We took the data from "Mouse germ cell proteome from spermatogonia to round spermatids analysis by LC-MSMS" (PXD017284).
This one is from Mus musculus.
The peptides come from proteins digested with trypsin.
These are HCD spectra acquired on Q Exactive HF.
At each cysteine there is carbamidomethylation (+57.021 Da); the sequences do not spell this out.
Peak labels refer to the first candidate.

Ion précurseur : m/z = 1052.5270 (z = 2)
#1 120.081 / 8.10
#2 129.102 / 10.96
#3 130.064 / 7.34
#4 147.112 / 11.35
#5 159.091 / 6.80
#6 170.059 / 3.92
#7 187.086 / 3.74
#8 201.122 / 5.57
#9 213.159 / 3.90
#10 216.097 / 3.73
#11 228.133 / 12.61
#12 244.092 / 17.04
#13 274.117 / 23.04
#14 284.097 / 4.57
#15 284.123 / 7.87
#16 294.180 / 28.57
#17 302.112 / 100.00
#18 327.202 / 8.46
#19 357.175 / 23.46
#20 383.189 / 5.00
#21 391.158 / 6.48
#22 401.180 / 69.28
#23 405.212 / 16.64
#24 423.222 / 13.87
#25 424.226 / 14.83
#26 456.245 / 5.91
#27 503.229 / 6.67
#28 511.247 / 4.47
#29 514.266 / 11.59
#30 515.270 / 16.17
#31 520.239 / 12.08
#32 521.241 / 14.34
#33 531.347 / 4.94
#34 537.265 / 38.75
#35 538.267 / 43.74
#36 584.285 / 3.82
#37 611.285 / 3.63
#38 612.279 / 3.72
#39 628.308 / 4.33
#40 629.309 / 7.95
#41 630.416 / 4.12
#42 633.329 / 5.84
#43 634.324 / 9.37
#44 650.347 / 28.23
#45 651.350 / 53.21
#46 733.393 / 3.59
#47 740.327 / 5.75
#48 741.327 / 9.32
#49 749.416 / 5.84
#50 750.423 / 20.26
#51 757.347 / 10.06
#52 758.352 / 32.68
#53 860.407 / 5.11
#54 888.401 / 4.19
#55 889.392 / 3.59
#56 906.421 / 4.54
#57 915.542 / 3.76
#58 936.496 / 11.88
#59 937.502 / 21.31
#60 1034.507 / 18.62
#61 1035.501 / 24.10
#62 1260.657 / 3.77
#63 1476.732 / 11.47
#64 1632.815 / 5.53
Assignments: 147.112 = y1 +K, 531.347 = y5, 630.416 = y6 +V, 915.542 = y9 +GID, 1260.657 = y12 +SEE, 1476.732 = y14 +TD, 1632.815 = y16 +GV, 129.102 = y1-H2O, 383.189 = b4-H2O, 511.247 = b6-H2O, 201.122 = a2
Best match: EVATAGVTDSEEGIDVGTLLK
Posterior probability: 90%
Not ruled out: nothing close
Molecular formula: C89H150N22O36 | Error: -9.0 ppm | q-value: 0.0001 | Species: Mus musculus | Precursor neutral mass: 2103.039 Da | Order not shown by the fragments: E1-A5, G6-V7, T8-D9, S10-E12, G13-D15, G17-L20